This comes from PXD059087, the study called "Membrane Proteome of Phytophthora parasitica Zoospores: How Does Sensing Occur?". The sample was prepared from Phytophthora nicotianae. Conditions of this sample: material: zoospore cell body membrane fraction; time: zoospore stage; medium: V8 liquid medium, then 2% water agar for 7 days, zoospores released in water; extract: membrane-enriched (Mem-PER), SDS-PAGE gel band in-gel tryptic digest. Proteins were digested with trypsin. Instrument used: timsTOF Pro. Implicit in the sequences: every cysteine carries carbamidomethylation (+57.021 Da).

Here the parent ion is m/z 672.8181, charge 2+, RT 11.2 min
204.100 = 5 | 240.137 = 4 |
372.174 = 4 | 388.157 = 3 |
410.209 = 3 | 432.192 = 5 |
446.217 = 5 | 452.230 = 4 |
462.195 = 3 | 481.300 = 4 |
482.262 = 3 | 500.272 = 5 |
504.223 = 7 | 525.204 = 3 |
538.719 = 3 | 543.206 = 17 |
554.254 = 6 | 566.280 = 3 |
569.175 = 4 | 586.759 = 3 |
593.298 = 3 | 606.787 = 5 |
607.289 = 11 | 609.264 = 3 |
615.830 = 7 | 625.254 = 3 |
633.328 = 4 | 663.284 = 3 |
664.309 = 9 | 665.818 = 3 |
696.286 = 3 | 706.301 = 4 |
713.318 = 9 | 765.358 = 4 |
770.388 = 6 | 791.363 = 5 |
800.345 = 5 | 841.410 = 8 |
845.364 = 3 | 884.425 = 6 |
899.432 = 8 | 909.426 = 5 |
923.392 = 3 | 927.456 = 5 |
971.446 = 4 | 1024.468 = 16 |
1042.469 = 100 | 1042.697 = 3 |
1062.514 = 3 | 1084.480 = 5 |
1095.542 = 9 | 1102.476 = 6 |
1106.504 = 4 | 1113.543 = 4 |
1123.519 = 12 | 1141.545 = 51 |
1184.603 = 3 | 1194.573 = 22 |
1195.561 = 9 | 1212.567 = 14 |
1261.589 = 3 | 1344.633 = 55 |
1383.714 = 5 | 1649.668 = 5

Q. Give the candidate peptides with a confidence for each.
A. ELEKPDNTDVAN 99%

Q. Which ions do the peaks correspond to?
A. 204.10 = y2 | 845.36 = y8 | 372.17 = b3 | 500.27 = b4 | 927.46 = b8 | 1042.47 = b9 | 1141.55 = b10 | 1212.57 = b11 | 606.79 = b11²⁺ | 1084.48 = y10-H2O | 482.26 = b4-H2O | 909.43 = b8-H2O | 1024.47 = b9-H2O | 1123.52 = b10-H2O | 1194.57 = b11-H2O | 1195.56 = b11-NH3 | 1113.54 = a10 | 664.31 = precursor-NH3²⁺ | 1344.63 = precursor | 543.21 = internal-PDNTD

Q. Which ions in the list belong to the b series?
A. b3, b4, b8, b9, b10 and b11.

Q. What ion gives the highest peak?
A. Peak m/z 1042.469 -> b9: the first 9 residues (ELEKPDNTD), charge 1+.